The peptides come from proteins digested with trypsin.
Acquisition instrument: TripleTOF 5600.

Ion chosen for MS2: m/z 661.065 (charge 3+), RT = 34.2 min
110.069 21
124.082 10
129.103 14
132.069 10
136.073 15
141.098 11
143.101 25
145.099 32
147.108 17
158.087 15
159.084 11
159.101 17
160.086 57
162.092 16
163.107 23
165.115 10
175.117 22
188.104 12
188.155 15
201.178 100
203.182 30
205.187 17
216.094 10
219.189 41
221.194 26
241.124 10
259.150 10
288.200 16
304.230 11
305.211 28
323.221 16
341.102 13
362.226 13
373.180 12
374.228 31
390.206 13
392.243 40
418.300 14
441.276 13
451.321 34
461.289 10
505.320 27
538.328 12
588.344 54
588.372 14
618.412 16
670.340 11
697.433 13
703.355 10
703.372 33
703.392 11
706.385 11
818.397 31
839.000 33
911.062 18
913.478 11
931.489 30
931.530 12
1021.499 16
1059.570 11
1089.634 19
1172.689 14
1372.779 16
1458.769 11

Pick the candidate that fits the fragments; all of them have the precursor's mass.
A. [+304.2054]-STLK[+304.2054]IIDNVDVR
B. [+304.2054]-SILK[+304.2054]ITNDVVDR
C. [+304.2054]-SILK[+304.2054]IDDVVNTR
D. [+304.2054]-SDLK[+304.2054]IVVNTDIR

C ([+304.2054]-SILK[+304.2054]IDDVVNTR).

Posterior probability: 0.99
Peak identities: y1 at 175.117 | y3 at 390.206 | y5 at 588.344 | y6 at 703.372 | y7 at 818.397 | y8 at 931.489 | b1 at 392.243 | b2 at 505.320 | b3 at 618.412 | b7 2+ at 697.433 | y3-NH3 at 373.180 | y8-H2O at 913.478 | intact tag at 305.211